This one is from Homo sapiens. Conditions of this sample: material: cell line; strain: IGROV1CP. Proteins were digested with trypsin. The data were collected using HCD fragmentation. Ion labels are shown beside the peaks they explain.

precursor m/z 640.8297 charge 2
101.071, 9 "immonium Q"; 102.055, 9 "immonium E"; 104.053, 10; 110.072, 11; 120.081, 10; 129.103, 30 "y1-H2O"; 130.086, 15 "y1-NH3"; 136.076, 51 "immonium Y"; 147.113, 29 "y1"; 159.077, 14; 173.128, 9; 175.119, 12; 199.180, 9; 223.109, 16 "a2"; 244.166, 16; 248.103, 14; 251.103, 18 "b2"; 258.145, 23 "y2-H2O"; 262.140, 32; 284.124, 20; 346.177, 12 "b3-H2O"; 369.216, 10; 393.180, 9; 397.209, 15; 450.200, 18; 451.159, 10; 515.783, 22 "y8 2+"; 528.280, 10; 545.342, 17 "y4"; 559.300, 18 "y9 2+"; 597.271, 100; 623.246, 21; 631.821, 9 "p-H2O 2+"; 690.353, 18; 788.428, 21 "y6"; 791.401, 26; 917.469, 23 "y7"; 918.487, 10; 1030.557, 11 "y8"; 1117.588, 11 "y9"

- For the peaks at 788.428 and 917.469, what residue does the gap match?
  The distance between the peaks is 129.041, which fits the residue mass of glutamate (E), 129.043.

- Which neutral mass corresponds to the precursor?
  1279.645 Da [(m/z − 1.00728) × 2].

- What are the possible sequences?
  YSLEQDIREK
Estimated confidence: 0.99
Other contenders: none in contention

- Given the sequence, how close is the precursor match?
  With a calculated m/z of 640.8277, the error comes to +3.1 ppm.